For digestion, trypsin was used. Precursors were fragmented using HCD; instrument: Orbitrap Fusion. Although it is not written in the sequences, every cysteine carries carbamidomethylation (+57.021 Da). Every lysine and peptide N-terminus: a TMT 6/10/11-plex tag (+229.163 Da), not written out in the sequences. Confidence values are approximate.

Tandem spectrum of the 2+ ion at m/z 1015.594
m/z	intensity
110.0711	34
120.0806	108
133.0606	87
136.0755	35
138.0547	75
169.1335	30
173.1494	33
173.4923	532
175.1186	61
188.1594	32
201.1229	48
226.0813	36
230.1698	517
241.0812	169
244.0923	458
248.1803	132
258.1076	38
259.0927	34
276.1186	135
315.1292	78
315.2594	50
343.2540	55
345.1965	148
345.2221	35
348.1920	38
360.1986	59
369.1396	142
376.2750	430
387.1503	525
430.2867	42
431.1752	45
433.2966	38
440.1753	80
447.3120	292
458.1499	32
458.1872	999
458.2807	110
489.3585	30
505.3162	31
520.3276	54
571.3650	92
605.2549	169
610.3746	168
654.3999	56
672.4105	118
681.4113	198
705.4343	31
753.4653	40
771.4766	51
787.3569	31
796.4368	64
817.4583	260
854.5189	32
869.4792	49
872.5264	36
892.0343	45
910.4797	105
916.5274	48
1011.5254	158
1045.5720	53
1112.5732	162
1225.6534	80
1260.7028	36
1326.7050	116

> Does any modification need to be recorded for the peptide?
No reportable modification.

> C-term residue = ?
Lysine, K.

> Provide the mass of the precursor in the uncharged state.
The calculation (m/z − 1.00728) × 2 returns 2029.173 Da.

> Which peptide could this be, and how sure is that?
DLLTVTIEVPAESGK
How sure: near certain, 99%

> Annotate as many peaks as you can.
230.1698: tag ion, 345.1965: b1, 376.2750: y1, 430.2867: a2, 433.2966: y2, 458.2807: b2, 520.3276: y3, 571.3650: b3, 654.3999: b4-H2O, 672.4105: b4, 753.4653: b5-H2O, 771.4766: b5, 817.4583: y6, 854.5189: b6-H2O, 872.5264: b6, 916.5274: y7, 1045.5720: y8

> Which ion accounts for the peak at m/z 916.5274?
The peak at m/z 916.5274 is assigned to y7, which represents the last 7 residues (VPAESGK), charge 1+.